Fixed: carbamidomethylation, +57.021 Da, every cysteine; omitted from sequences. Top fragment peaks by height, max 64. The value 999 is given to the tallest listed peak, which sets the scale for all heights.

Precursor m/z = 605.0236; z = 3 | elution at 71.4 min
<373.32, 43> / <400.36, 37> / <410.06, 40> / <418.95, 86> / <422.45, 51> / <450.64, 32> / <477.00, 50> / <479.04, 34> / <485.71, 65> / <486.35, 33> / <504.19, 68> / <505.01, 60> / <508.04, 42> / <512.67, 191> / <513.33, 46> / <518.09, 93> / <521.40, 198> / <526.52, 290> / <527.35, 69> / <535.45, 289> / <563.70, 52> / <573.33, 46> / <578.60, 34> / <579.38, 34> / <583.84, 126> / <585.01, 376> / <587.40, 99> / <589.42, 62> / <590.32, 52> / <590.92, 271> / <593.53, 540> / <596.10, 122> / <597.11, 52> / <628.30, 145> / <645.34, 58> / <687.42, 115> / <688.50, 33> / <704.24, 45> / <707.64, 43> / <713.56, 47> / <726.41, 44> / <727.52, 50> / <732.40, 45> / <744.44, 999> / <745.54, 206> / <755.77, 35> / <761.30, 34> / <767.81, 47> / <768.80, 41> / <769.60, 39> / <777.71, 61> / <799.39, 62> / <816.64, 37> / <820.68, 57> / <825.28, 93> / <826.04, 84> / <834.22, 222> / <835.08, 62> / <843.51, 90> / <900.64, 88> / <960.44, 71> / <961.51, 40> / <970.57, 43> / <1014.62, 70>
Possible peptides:
- KLSEGIK[Carbamyl]NGVGNSILIK (85%)
- other (15%)
Modified residues: carbamylation on K7; Molecular formula: C79H141N23O25; Theoretical neutral mass: 1812.0469 Da; Backbone bonds with an ion: 9 of 16; Protein: Enolase (eno, P37869); Residues: 323-339; Precursor neutral mass: 1812.049 Da; Order taken from the database: K1-I6, L15-K17
Fragment assignments:
  373.32 y3
  485.71 b9++
  486.35 y4
  526.52 b10-H2O++
  535.45 b10++
  573.33 y5
  593.53 y11++
  628.30 b6
  687.42 y6
  688.50 y6 13C
  726.41 y7-H2O
  744.44 y7
  745.54 y7 13C
  799.39 b7
  834.22 b16++ or y16-H2O++
  843.51 y8
  900.64 y9
  970.57 b9
  1014.62 y10

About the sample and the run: Taxonomy: Bacillus subtilis subsp. subtilis str. 168. The sample: strain: 168 trp+; material: cells; extract: Lys-C digest; method: LTQ Orbitrap Elite, CID. For these spectra the fragmentation method was CID. The fragment scans are low resolution (about ±0.5 m/z).